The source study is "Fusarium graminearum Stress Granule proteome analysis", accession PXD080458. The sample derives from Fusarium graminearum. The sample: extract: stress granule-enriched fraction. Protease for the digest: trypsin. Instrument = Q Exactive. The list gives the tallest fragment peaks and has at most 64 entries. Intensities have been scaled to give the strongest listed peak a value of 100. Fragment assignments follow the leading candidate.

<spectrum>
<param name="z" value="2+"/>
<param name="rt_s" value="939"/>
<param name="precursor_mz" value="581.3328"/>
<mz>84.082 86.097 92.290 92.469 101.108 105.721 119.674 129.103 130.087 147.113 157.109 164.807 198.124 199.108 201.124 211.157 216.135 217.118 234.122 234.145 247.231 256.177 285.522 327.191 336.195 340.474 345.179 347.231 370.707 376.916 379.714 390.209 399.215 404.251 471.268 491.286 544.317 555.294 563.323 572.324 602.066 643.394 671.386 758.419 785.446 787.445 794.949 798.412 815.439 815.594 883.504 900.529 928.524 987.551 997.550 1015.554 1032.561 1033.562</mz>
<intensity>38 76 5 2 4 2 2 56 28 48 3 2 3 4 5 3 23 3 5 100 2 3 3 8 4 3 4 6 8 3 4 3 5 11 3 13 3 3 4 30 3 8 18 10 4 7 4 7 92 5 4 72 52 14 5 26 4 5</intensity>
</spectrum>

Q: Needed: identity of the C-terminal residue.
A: K, that is, lysine.

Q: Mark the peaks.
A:
147.11 → y1
234.15 → y2
347.23 → y3
404.25 → y4
491.29 → y5
256.18 → b2
471.27 → b4
671.39 → b6
336.20 → b6 2+
758.42 → b7
379.71 → b7 2+
815.44 → b8
928.52 → b9
1015.55 → b10
129.10 → y1-H2O
130.09 → y1-NH3
216.14 → y2-H2O
217.12 → y2-NH3
987.55 → y10-H2O
555.29 → b5-NH3
327.19 → b6-H2O 2+
370.71 → b7-H2O 2+
798.41 → b8-NH3
399.22 → b8-H2O 2+
997.55 → b10-H2O
643.39 → a6
787.45 → a8
900.53 → a9
201.12 → TV internal
345.18 → TVSG internal
84.08 → imm K-NH3
86.10 → imm L/I
101.11 → imm K

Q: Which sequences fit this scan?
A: {"RVQSTVSGISK": "secure, 99%"}

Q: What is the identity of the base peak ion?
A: m/z 234.145 is due to y2, that is, the last 2 residues (SK), charge 1+.

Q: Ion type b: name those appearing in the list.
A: b2, b4, b6, b7, b8, b9 and b10.